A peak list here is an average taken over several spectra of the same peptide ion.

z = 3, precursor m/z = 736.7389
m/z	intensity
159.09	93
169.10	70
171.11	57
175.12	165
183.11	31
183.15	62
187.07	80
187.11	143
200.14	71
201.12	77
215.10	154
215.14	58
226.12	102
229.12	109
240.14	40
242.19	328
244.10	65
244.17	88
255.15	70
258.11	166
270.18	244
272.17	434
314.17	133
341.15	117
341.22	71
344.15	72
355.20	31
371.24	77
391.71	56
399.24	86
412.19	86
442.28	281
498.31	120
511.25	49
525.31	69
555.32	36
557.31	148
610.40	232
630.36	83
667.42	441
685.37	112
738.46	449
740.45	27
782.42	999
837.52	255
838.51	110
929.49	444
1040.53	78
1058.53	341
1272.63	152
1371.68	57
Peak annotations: 175.12 [y1], 272.17 [y2], 371.24 [y3], 442.28 [y4], 557.31 [y5], 685.37 [y6], 782.42 [y7], 391.71 [y7++], 929.49 [y8], 1058.53 [y9], 1272.63 [y11], 1371.68 [y12], 171.11 [b1], 270.18 [b2], 610.40 [b5], 667.42 [b6], 738.46 [b7], 837.52 [b8], 255.15 [y2-NH3], 1040.53 [y9-H2O], 242.19 [a2], 187.07 [internal-DA], 187.11 [internal-VD-CO], 201.12 [internal-VE-CO], 215.10 [internal-VD], 226.12 [internal-PQ], 229.12 [internal-VE], 244.10 [internal-QD], 314.17 [internal-VVD], 341.15 [internal-PQD], 341.22 [internal-QVI], 344.15 [internal-DVE], 412.19 [internal-PQDA], 511.25 [internal-PQDAV]
Assignment: [+57.0215]-IVQVIGAVVDVEFPQDAVPR
Estimated confidence: confident
Competing matches: nothing close
Monoisotopic mass: 2207.1950 Da
Share of listed intensity explained: 84%
Stretches of unproven order: Q3-I5, D10-V11

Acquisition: The biological material was derived from Escherichia coli. Fragmentation: HCD.